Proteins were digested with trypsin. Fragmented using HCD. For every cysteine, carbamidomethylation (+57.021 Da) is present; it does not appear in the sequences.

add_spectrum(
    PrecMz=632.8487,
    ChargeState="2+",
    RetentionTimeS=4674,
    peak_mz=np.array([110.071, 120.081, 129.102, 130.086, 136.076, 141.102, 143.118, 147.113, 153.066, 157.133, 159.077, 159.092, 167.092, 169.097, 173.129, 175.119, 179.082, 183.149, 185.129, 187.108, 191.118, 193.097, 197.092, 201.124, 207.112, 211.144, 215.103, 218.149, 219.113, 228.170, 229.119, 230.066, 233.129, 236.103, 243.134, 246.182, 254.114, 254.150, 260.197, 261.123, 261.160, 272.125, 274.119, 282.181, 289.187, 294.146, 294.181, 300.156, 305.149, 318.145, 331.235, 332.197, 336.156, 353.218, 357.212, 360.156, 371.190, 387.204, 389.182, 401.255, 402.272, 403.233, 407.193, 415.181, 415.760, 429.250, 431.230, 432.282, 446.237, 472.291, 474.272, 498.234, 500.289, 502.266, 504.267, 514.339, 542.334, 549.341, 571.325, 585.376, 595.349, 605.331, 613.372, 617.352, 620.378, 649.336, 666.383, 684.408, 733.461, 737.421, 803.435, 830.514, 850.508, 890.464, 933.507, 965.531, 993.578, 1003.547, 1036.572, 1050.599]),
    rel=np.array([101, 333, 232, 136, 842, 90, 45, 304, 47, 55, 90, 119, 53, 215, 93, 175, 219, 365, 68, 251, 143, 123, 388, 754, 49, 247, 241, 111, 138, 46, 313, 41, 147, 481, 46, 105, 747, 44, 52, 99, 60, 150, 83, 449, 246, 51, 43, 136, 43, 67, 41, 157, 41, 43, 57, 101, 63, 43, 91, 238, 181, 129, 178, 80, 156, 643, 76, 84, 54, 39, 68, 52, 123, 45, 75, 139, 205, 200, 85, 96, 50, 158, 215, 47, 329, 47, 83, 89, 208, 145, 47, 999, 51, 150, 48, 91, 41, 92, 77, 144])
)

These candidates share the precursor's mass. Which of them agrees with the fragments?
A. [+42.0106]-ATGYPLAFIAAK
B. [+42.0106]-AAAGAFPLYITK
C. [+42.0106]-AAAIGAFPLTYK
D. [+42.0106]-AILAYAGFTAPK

A, that is, [+42.0106]-ATGYPLAFIAAK. The b and y ions that match come to 13 for A, 1 for B, 1 for C and 1 for D.

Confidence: confident
Assignments:
120.081  imm F
129.102  y1-H2O
130.086  y1-NH3
136.076  imm Y
147.113  y1
157.133  internal LA-CO
159.077  internal TG
183.149  internal PL-CO
185.129  internal LA
187.108  a2
191.118  internal AF-CO
197.092  b2-H2O
201.124  y2-NH3
211.144  internal PL
215.103  b2
218.149  y2
219.113  internal AF
233.129  internal YP-CO
254.114  b3-H2O
261.123  internal YP
261.160  internal FI
272.125  b3
282.181  internal PLA
289.187  y3
318.145  internal GYP
332.197  internal LAF
402.272  y4
403.233  internal AFIA
415.760  y8 2+
429.250  internal PLAF
431.230  internal GYPL
542.334  internal PLAFI
549.341  y5
613.372  internal PLAFIA
620.378  y6
733.461  y7
830.514  y8
993.578  y9
1050.599  y10